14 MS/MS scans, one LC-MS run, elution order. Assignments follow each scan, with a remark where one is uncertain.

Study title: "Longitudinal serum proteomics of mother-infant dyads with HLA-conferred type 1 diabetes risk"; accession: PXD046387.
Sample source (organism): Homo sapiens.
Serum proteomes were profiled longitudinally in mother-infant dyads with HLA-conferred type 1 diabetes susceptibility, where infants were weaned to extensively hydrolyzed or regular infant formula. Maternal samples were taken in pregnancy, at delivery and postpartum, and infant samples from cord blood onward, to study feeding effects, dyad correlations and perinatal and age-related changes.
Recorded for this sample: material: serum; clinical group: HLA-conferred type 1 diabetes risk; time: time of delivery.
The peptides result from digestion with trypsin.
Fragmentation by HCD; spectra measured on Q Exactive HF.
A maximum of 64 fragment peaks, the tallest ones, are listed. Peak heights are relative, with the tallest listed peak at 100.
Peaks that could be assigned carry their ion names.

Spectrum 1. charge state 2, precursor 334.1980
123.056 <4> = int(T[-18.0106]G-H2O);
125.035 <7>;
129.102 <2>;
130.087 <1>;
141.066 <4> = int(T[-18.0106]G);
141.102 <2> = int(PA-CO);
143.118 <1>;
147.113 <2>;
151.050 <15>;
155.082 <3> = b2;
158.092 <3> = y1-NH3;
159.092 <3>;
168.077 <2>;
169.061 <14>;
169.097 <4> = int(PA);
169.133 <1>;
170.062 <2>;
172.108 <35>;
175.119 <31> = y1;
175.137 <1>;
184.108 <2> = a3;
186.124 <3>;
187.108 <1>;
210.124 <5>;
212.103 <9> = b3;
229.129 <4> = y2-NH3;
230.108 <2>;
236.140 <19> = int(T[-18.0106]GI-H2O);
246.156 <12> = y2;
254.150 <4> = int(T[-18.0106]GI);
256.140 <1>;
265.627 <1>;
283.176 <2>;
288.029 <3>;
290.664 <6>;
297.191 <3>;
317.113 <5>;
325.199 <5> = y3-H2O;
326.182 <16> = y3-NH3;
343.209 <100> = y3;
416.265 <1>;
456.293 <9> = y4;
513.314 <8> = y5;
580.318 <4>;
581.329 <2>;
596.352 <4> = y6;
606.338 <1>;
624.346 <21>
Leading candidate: AT[-18.0106]GIPAR [strong, 90%]
Share of listed intensity explained: 62%; Precursor neutral mass: 666.381 Da

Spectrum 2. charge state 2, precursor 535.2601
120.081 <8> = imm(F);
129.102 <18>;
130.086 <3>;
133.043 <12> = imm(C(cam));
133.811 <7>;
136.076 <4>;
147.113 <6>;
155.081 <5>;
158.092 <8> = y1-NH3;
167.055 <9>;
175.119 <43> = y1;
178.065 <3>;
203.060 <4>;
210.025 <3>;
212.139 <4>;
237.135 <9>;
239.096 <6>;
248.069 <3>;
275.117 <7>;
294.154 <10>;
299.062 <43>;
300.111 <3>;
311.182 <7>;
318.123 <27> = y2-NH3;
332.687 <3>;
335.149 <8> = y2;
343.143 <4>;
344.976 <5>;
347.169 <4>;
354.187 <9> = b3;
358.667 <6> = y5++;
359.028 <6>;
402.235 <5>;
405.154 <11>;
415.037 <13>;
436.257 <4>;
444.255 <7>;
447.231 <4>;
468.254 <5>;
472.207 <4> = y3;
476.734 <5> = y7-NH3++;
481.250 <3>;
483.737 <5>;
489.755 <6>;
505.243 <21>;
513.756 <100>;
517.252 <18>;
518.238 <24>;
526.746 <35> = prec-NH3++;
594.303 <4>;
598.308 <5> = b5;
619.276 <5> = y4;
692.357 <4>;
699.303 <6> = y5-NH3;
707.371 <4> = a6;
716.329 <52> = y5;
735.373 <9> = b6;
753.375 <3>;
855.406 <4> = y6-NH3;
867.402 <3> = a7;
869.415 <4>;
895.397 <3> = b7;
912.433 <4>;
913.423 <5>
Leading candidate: [+43.0058]-GPRPFHC[+57.0215]R [moderate, 80%]
Precursor neutral mass: 1068.506 Da

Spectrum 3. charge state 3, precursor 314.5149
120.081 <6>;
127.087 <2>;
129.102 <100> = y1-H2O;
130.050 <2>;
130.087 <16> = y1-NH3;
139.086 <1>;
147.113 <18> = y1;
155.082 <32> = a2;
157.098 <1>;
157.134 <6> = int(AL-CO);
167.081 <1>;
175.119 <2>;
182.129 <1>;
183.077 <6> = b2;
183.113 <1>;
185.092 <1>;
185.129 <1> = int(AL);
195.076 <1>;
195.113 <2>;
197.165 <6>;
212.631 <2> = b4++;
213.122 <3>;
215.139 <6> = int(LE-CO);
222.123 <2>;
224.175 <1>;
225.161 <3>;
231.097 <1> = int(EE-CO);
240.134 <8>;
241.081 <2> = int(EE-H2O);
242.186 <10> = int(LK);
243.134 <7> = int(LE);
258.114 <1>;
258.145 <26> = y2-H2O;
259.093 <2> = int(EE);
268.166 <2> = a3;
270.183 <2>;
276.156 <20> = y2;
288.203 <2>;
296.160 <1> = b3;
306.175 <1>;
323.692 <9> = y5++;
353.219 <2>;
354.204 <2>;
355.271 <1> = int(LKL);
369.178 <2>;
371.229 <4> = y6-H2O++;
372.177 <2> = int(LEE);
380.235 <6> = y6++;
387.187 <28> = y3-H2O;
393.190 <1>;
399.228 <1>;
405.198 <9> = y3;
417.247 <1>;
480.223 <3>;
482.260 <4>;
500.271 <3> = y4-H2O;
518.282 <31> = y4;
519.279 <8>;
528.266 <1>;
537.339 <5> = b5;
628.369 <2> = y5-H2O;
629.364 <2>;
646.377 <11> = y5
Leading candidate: [-18.0106]-EALKLEEK [moderate, 75%]
Precursor neutral mass: 940.523 Da

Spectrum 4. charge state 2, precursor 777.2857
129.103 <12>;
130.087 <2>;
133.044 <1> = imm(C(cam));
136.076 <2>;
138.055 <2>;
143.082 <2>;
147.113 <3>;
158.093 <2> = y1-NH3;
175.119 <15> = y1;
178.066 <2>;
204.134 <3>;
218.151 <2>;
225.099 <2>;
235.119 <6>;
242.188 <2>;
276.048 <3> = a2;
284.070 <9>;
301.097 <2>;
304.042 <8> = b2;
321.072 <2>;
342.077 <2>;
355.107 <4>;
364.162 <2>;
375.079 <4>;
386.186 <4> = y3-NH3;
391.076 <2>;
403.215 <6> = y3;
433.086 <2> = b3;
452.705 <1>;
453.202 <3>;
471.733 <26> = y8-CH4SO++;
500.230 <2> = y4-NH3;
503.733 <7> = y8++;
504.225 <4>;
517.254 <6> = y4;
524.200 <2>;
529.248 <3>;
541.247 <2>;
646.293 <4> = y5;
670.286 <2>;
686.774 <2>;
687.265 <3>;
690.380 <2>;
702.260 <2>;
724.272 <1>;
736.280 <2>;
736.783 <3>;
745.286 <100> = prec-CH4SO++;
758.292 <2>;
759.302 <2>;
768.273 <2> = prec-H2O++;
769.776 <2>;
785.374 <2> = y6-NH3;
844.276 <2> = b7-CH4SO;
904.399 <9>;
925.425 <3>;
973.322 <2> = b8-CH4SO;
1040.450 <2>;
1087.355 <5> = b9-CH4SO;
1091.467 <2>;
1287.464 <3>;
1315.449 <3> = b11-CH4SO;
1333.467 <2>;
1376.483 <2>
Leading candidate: C[+39.9949]C[+57.0215]EDGM[+15.9949]RENPMR [strong, 90%]
Share of listed intensity explained: 62%; Protein: Complement C3 (C3, P01024); Position in protein: 693-704; Taxon: Homo sapiens; Precursor neutral mass: 1552.557 Da

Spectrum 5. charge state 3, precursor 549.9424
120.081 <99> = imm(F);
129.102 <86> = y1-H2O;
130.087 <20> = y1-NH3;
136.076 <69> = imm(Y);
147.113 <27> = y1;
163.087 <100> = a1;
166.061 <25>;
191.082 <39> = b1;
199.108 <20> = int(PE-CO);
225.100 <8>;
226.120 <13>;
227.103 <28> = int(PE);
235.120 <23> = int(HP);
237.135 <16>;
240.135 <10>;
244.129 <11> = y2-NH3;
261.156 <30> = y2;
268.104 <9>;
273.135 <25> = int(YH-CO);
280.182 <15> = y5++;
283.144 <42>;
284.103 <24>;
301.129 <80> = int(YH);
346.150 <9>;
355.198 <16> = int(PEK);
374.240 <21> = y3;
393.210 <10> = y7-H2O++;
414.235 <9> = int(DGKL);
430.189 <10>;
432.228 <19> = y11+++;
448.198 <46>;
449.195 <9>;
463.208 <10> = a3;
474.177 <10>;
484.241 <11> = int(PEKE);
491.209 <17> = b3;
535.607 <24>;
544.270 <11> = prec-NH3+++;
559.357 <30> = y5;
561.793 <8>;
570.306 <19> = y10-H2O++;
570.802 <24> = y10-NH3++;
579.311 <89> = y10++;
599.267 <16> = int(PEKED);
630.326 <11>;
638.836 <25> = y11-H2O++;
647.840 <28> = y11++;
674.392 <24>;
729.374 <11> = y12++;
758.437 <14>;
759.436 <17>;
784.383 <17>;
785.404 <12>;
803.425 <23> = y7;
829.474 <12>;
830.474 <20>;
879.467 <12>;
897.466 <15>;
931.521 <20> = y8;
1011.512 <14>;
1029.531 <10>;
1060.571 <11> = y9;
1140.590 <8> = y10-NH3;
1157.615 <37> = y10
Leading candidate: [+43.0058]-FYHPEKEDGKLNK [strong, 90%]
Share of listed intensity explained: 72%; Protein: Complement C3 (C3, P01024); Position in protein: 1492-1504; Taxon: Homo sapiens; Precursor neutral mass: 1646.805 Da

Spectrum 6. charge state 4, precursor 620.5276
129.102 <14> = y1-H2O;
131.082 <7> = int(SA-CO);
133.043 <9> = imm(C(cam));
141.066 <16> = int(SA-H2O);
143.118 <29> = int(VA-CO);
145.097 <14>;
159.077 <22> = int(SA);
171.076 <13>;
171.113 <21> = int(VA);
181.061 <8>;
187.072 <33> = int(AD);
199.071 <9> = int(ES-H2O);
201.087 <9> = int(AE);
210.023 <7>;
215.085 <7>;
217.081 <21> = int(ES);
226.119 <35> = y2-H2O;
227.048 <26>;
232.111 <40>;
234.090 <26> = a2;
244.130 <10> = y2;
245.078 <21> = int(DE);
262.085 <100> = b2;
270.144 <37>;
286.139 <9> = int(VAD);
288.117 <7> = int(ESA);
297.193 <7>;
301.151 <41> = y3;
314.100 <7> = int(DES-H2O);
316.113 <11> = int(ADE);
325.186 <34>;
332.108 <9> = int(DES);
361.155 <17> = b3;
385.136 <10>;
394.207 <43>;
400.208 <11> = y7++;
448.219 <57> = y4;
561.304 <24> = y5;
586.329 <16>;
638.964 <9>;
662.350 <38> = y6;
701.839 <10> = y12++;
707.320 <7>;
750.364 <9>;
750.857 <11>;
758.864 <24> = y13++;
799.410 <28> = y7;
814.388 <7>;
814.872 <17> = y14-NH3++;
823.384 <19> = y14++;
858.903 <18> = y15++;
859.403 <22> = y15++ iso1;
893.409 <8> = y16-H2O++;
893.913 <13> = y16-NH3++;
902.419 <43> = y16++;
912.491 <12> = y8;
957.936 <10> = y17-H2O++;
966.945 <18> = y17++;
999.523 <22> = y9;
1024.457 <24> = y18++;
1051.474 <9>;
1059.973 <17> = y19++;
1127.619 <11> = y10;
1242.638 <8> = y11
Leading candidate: TC[+57.0215]VADESAENC[+57.0215]DKSLHTLFGD[-18.0106]K [strong, 90%]
Share of listed intensity explained: 75%; Protein: Albumin (ALB, P02768); Position in protein: 76-97; Taxon: Homo sapiens; Precursor neutral mass: 2478.081 Da

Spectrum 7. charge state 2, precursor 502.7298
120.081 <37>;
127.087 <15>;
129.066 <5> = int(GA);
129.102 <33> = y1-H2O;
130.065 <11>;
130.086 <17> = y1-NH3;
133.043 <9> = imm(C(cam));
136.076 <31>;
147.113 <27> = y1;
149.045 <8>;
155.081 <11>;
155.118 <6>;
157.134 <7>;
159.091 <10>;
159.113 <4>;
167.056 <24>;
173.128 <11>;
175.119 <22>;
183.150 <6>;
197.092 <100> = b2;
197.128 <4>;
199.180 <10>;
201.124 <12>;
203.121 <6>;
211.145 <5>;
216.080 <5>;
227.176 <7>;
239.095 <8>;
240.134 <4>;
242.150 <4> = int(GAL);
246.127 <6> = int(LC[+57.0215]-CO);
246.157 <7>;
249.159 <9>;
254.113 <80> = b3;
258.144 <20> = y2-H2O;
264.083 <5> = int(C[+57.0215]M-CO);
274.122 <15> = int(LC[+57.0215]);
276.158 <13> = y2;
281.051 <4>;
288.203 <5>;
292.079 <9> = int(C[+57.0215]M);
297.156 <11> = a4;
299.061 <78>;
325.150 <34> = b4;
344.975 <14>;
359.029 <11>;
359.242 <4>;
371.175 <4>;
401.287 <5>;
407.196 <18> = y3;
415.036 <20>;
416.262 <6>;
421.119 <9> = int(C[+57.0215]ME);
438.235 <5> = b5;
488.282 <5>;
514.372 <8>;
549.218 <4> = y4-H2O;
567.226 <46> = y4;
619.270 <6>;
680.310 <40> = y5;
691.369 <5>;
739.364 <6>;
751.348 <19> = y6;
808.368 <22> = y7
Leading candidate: VD[-18.0106]GALC[+57.0215]MEK [strong, 85%]
Share of listed intensity explained: 54%; Protein: Hemopexin (HPX, P02790); Position in protein: 403-411; Taxon: Homo sapiens; Precursor neutral mass: 1003.445 Da

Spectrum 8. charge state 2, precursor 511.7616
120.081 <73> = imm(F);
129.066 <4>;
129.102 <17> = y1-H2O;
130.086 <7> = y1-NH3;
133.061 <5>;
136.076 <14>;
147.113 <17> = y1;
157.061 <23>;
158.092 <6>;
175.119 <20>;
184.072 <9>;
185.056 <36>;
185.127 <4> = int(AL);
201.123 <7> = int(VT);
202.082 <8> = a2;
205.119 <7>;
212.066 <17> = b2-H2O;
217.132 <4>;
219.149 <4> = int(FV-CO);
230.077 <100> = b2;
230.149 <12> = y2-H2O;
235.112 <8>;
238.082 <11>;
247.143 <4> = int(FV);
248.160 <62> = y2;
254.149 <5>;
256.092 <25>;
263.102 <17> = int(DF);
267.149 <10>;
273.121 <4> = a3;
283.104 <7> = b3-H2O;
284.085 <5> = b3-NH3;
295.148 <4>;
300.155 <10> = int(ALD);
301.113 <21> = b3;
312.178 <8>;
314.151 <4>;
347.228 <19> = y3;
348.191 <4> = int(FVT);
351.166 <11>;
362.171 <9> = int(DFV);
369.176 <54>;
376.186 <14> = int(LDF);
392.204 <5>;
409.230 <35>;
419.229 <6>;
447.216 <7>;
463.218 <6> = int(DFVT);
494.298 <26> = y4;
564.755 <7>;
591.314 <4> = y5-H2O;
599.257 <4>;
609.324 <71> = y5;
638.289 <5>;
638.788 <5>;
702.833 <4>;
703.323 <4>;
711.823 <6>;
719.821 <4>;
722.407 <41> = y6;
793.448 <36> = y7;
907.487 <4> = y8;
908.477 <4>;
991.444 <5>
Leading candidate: N[+0.9840]NALDFVTK [weak, 55%] or NN[+0.9840]ALDFVTK [weak, 40%]
The fragments leave the site open.
Protein: Apolipoprotein B-100 (APOB, P04114); Position in protein: 3213-3221; Taxon: Homo sapiens; Precursor neutral mass: 1021.509 Da

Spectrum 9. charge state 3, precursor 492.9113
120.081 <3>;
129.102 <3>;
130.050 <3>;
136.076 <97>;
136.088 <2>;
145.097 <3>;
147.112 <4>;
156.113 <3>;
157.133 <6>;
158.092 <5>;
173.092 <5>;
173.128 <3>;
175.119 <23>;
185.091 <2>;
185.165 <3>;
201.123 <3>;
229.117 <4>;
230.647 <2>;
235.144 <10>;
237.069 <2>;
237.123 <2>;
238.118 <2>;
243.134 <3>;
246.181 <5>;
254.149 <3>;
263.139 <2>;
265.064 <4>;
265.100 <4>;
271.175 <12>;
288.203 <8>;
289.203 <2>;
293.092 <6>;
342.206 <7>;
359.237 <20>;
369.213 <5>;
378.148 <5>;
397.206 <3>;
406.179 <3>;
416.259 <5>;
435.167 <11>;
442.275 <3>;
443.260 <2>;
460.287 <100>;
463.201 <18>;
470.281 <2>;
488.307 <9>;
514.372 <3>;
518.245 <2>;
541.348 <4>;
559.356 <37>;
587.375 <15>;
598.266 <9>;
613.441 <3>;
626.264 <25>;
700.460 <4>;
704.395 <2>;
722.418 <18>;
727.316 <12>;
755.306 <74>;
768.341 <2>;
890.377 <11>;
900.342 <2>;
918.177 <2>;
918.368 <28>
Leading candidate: none found
Precursor neutral mass: 1475.712 Da

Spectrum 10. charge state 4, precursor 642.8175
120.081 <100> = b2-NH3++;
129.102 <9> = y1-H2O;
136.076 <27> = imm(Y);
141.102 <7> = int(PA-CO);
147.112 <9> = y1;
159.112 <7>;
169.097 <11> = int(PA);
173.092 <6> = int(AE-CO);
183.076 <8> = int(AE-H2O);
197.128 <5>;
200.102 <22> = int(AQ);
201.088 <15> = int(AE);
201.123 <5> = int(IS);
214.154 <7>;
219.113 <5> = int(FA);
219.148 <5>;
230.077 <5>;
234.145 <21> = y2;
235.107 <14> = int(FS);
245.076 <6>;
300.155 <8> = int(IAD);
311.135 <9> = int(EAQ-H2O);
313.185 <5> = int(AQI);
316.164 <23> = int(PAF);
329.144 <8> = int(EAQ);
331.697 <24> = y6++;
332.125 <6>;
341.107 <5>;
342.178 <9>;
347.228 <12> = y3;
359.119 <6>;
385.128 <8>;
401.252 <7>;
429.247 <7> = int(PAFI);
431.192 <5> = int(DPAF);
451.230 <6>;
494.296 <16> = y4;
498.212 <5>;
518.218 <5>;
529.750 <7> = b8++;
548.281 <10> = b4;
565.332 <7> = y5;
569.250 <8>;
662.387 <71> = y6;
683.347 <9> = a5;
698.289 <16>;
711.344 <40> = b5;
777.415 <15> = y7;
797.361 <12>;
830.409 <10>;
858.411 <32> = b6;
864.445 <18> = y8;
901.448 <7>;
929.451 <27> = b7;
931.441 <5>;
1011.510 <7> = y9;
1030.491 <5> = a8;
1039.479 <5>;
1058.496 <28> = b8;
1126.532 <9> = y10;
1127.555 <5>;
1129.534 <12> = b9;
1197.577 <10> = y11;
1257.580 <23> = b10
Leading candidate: VREYYFAEAQIADFSDPAFISK picked at isotope +1 [very strong, 99%]
Share of listed intensity explained: 81%; Protein: Heparin cofactor 2 (SERPIND1, P05546); Position in protein: 240-261; Taxon: Homo sapiens; Precursor neutral mass: 2567.241 Da (M+1 peak)

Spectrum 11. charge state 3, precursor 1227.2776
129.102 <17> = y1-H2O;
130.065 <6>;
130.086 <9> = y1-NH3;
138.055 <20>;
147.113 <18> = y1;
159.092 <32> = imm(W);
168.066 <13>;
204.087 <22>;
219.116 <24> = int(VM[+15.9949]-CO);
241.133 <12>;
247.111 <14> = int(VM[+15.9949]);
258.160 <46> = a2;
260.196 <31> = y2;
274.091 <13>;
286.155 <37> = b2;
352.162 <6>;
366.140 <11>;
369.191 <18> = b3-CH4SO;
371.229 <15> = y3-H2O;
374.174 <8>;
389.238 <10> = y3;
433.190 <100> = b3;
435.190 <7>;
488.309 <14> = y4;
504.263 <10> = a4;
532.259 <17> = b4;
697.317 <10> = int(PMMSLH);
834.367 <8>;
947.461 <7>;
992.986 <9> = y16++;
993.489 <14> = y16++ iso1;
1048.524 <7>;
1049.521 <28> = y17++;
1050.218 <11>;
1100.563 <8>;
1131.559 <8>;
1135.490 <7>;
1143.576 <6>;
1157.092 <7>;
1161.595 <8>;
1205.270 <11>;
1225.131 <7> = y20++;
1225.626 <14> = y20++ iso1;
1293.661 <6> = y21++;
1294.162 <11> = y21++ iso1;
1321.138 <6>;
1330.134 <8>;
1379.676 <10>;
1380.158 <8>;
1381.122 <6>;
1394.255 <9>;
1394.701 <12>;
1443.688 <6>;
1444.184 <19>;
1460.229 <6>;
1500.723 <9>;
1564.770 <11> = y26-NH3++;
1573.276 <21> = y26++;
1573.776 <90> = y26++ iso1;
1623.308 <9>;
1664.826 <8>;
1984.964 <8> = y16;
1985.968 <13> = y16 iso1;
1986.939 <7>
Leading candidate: WVM[+15.9949]VPMMSLHHLTIPYFRDEELSC[+57.0215]TVVELK picked at isotope +3 [strong, 90%]
Share of listed intensity explained: 67%; Protein: Alpha-1-antichymotrypsin (SERPINA3, P01011); Position in protein: 238-267; Taxon: Homo sapiens; Precursor neutral mass: 3678.811 Da (M+3 peak)

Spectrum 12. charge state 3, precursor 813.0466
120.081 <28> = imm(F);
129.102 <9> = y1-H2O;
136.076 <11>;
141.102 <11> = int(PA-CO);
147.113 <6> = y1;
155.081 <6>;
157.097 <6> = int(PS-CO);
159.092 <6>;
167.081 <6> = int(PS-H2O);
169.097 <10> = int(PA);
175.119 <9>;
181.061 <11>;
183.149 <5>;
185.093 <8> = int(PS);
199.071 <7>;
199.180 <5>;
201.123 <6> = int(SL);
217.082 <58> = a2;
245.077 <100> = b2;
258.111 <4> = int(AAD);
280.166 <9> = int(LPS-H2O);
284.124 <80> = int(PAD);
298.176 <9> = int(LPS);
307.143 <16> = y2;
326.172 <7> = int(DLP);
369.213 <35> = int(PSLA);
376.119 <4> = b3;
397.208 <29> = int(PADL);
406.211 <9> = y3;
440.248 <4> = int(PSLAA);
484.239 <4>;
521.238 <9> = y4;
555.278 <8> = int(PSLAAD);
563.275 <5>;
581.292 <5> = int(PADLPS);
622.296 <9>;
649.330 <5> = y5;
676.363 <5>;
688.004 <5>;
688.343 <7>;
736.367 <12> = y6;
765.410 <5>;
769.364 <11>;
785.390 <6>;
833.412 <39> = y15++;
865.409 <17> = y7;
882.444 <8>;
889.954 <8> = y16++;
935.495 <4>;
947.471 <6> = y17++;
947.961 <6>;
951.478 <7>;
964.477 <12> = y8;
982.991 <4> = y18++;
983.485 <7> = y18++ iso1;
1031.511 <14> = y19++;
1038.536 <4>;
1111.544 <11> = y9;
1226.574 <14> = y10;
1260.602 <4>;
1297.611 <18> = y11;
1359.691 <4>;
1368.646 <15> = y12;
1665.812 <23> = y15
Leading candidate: DEMPADLPSLAADFVESKDVC[+57.0215]K [very strong, 99%]
Share of listed intensity explained: 82%; Protein: Albumin (ALB, P02768); Position in protein: 320-341; Taxon: Homo sapiens; Precursor neutral mass: 2436.118 Da; Peptide ends: one end was not made by the enzyme

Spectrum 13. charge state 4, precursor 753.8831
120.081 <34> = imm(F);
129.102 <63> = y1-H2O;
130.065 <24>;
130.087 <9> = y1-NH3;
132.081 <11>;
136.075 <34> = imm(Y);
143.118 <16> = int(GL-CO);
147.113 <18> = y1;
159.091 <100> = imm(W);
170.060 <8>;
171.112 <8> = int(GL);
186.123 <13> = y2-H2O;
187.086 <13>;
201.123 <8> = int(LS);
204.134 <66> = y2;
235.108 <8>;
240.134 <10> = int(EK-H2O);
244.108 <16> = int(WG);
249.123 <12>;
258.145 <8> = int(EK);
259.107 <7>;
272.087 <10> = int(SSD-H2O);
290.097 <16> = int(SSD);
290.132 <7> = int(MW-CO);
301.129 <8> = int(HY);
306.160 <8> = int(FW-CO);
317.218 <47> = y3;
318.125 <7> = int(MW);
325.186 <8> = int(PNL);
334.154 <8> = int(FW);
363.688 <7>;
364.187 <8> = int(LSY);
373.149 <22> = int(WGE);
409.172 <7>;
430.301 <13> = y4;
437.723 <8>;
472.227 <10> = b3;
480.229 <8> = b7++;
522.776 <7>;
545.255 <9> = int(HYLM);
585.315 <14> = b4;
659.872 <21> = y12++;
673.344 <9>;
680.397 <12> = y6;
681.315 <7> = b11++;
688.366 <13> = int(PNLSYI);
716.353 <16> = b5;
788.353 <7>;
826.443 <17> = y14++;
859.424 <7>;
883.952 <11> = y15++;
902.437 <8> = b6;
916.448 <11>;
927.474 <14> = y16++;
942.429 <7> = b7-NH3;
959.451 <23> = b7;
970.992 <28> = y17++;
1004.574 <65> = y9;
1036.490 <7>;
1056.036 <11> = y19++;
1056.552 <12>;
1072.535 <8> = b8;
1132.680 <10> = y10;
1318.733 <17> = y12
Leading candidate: K[+43.0058]HYLMWGLSSDFWGEKPNLSYIIGK [weak, 55%] or [+43.0058]-KHYLMWGLSSDFWGEKPNLSYIIGK [very weak, 30%]
The fragments leave the site open.
Protein: Complement C3 (C3, P01024); Position in protein: 1600-1624; Taxon: Homo sapiens; Precursor neutral mass: 3011.503 Da

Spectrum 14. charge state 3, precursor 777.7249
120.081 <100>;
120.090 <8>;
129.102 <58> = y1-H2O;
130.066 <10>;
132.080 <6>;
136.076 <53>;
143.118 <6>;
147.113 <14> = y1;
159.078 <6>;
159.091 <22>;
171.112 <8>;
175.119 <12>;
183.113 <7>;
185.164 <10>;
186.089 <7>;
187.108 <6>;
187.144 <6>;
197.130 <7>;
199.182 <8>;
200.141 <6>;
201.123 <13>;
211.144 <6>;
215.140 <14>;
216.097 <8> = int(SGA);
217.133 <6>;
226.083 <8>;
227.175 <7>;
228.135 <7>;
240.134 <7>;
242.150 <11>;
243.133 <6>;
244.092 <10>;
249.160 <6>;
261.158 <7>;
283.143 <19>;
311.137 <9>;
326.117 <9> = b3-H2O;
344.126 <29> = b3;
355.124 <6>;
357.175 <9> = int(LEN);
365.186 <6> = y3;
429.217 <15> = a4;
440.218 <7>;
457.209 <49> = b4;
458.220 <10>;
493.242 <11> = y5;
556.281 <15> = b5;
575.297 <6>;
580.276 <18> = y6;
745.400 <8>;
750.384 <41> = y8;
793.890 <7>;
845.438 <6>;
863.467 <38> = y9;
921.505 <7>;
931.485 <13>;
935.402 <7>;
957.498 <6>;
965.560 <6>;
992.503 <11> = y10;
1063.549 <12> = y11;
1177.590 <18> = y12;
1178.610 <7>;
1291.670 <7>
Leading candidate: C[+39.9949]SLLVLENELNAELGLSGASMK [moderate, 70%]
Precursor neutral mass: 2330.153 Da